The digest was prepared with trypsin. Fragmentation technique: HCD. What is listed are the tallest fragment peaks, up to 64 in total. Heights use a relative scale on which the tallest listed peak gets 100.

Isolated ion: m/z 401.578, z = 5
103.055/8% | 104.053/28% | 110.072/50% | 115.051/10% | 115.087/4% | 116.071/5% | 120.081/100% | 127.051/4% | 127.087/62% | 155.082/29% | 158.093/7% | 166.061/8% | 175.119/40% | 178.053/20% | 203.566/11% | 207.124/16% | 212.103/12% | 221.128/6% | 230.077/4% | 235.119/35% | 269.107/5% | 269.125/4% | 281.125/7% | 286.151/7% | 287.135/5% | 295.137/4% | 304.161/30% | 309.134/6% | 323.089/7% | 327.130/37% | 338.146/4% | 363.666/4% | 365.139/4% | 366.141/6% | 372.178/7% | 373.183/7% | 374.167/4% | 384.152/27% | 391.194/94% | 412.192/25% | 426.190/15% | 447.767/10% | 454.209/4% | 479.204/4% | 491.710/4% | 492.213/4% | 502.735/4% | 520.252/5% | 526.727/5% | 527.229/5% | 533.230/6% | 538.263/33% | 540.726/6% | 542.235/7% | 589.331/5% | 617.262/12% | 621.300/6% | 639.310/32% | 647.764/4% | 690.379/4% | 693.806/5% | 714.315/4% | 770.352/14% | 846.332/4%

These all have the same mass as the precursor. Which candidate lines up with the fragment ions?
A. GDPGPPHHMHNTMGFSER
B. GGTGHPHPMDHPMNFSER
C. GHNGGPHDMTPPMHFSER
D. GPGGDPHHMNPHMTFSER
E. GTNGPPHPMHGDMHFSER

Answer: D
In terms of matched b and y ions, the counts are 6 for A, 5 for B, 5 for C, 14 for D and 5 for E.

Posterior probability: 99%
Fragment ions:
y1 175.12
y2 304.16
y3 391.19
y4 538.26
y5 639.31
y6 770.35
y7++ 454.21
y8++ 502.74
y11++ 693.81
y16+++ 617.26
b2 155.08
b3 212.10
b4 269.13
b5 384.15
y1-NH3 158.09
y2-H2O 286.15
y2-NH3 287.14
y3-H2O 373.18
y3-NH3 374.17
y4-H2O 520.25
y5-H2O 621.30
b5-H2O 366.14
b11-NH3++ 540.73
a2 127.09
GG internal 115.05
PH-CO internal 207.12
GGD internal 230.08
PH internal 235.12
HM internal 269.11
PGGD internal 327.13
PHH internal 372.18
PHHMNP internal 714.32
imm M 104.05
imm H 110.07
imm F 120.08